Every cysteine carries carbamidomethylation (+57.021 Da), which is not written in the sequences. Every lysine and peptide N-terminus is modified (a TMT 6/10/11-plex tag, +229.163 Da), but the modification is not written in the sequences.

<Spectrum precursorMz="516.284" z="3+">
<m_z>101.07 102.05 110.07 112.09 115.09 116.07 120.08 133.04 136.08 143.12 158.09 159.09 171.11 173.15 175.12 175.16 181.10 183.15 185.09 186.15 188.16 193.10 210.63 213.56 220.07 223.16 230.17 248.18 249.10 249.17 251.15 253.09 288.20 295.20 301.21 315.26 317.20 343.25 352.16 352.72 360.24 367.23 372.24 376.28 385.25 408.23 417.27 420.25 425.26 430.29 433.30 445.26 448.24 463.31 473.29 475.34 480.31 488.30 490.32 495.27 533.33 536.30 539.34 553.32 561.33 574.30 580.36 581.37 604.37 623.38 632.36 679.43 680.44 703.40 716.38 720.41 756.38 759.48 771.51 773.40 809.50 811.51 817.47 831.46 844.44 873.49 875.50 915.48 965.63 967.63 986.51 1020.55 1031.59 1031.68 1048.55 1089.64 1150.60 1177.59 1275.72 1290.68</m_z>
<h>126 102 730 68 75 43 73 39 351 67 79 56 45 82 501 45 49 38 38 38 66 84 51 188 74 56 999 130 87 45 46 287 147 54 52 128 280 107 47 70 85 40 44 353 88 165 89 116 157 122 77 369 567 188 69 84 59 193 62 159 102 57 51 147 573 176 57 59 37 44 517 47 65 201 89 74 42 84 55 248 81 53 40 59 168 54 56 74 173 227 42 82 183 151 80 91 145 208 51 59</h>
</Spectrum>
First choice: SMIAAAGYQHIR
Match confidence: very high
Runners-up: none
Modifications: only the fixed ones
Elemental formula: C65[13C]4H112N19[15N]O18S
Explained intensity: 50%
Cleavages seen: 11 of 11
Protein: Target of rapamycin complex subunit LST8 (MLST8, Q9BVC4)
Species: Homo sapiens
Observed mass: 1545.830 Da
Residues the ladder does not order: none
Peak assignments: Imm-Q 101.07 | Imm-H 110.07 | Imm-R-NH3 112.09 | Imm-Y 136.08 | y1-NH3 158.09 | y1 175.12 | HI-CO internal 223.16 | intact tag 230.17 | HI internal 251.15 | y2 288.20 | b1 317.20 | y3-NH3 408.23 | a2 420.25 | y3 425.26 | b2 448.24 | a3 533.33 | y4-NH3 536.30 | y4 553.32 | b3 561.33 | a4 604.37 | b4 632.36 | b5 703.40 | y5 716.38 | y6-NH3 756.38 | y6 773.40 | b7 831.46 | y7 844.44 | y8 915.48 | y9 986.51

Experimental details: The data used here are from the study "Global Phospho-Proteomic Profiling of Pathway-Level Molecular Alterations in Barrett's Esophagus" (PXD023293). Sample origin: Homo sapiens. Recorded for this sample: material: esophageal biopsy; multiplexed: Barrett's esophagus, paired adjacent normal and non-Barrett's control biopsies. Protease for the digest: trypsin. Spectrometer: Q Exactive HF-X. These are deconvoluted peaks, so an ion of higher charge, the precursor included, can appear at its 1+ m/z.